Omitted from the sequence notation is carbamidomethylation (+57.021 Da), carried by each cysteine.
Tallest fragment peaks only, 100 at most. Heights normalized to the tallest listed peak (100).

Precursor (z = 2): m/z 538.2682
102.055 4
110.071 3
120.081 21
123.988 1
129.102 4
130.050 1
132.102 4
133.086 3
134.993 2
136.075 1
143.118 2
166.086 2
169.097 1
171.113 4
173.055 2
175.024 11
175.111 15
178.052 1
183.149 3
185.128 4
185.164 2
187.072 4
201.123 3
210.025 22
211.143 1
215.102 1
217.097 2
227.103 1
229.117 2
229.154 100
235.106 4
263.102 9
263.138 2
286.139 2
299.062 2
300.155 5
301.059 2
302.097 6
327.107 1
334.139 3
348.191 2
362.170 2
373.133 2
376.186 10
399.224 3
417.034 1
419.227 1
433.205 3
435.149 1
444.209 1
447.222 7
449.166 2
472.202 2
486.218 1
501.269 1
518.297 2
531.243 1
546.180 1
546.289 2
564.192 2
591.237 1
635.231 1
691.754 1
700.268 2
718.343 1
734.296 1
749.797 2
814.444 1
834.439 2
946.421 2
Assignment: FDIAVDGEPL, 0.99
Formula: C49H74N10O17; Monoisotopic mass: 1074.5233 Da; Error: -1.4 ppm; Intensity explained: 63%; Bonds covered: 7 of 9; Protein match: Peptidyl-prolyl cis-trans isomerase A (PPIA, P62937); Taxon: Homo sapiens; Residues the ladder does not order: F1-D2, D6-G7
What each peak is:
102.055 → imm(E)
120.081 → imm(F)
132.102 → y1
143.118 → internal AV-CO
171.113 → internal AV
173.055 → internal DG
185.128 → internal IA
187.072 → internal GE
201.123 → internal DI-CO
211.143 → y2-H2O
215.102 → internal VD
227.103 → internal EP
229.117 → internal DI
229.154 → y2
235.106 → a2
263.102 → b2
286.139 → internal AVD
300.155 → internal DIA
302.097 → internal DGE
348.191 → a3
376.186 → b3
399.224 → internal DIAV
419.227 → a4
447.222 → b4
518.297 → a5
546.289 → b5
718.343 → b7

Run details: The sample was obtained from Homo sapiens. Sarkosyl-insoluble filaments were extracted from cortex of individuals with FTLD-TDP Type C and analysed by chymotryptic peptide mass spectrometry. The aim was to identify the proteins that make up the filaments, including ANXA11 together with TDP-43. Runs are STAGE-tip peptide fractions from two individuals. Experimental condition: material: prefrontal cortex, sarkosyl-insoluble filament extract; clinical group: FTLD-TDP type C; extract: sarkosyl-insoluble, chymotrypsin digest; fraction: 1. The digest was prepared with chymotrypsin. Recorded with HCD fragmentation (instrument: Q Exactive Plus).